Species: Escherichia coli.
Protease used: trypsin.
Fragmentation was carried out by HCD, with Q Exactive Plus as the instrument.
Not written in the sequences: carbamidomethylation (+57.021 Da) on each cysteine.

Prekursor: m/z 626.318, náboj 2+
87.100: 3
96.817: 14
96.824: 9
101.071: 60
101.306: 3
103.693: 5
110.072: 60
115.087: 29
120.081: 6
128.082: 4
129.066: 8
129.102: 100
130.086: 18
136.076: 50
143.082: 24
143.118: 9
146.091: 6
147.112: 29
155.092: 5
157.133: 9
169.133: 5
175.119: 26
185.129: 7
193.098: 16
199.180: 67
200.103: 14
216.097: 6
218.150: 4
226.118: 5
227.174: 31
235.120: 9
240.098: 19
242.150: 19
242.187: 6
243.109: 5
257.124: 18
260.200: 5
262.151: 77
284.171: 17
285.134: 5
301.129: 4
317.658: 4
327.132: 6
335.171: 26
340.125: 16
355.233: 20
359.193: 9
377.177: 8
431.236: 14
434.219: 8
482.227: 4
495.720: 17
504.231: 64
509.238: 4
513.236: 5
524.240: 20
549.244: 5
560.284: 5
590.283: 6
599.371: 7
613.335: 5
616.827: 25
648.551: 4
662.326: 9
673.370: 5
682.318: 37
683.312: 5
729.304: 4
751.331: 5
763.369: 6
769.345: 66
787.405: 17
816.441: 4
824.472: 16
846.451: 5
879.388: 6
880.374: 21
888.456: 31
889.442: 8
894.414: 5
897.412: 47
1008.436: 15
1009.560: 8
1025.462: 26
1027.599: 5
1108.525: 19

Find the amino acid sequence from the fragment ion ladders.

Given a precursor m/z of 626.318 and a charge of 2+, the neutral mass equals 1250.621 Da.

In the y series, reading runs from the C-terminus and begins at water plus a proton (19.018):
y1 175.119: +156.101 = R
y2 262.151: +87.032 = S
y3 377.177: +115.026 = D
y4 524.240: +147.063 = F
y6 682.318: +158.078 = perhaps A + S, or G + T (order unknown)
y7 769.345: +87.027 = S
y8 897.412: +128.067 = Q
y9 1025.462: +128.050 = Q
Last y ion to MH+: 226.17 = a gap consistent with L/I + L/I

Stepping through the b ions from the N-terminus, beginning from a proton (1.007):
b2 227.174: +226.167 = a gap consistent with L/I + L/I
b3 355.233: +128.059 = Q

So far the sequence reads {226.167}QQS{158.078}FDSR, with masses in place of the unread parts.

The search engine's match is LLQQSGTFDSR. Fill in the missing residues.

226.167 = LL (calculated 226.168)
158.078 = GT (calculated 158.069)
The peptide's calculated mass is 1250.626 Da.

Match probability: 0.99
Assignments:
* 101.07 = Q immonium
* 120.08 = F immonium
* 175.12 = y1
* 199.18 = a2
* 227.17 = b2
* 262.15 = y2
* 355.23 = b3
* 377.18 = y3
* 504.23 = y9-H2O^2+
* 513.24 = y9^2+
* 524.24 = y4
* 682.32 = y6
* 751.33 = y7-H2O
* 769.35 = y7
* 879.39 = y8-H2O
* 880.37 = y8-NH3
* 897.41 = y8
* 1008.44 = y9-NH3
* 1025.46 = y9